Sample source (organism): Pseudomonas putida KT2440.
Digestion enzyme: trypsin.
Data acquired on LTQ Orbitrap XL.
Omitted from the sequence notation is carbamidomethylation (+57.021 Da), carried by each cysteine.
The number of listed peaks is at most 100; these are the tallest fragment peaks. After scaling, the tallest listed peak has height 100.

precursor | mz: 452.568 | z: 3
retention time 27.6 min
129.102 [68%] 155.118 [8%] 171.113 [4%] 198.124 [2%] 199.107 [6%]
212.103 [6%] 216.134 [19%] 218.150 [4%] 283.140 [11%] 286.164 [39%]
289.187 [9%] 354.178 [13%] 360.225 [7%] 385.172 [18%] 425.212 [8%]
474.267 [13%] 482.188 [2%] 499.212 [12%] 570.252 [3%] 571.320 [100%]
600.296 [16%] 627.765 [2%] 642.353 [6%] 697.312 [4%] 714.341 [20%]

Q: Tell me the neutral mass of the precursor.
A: First m/z − 1.00728, then × 3: 1354.682 Da.

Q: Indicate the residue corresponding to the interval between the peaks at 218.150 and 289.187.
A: The match is alanine (A): gap 71.037, residue mass 71.037.

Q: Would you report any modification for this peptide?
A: No, nothing to report.

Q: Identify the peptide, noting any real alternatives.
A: SKPTADNAPNAAAK, very strong

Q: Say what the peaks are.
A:
- y1-H2O, 129.10
- b2-H2O, 198.12
- b2-NH3, 199.11
- PN internal, 212.10
- b2, 216.13
- y2, 218.15
- NAP internal, 283.14
- y6++, 286.16
- y3, 289.19
- APNA internal, 354.18
- y4, 360.23
- PTAD internal, 385.17
- PNAAA internal, 425.21
- y5, 474.27
- PTADN internal, 499.21
- PTADNA internal, 570.25
- y6, 571.32
- b6, 600.30
- y7, 642.35
- b7-NH3, 697.31
- b7, 714.34

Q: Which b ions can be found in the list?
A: b2, b6 and b7.

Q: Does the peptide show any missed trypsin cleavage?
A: Zero missed sites.

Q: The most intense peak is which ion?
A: At m/z 571.320 the ion is y6, which denotes the last 6 residues (PNAAAK), charge 1+.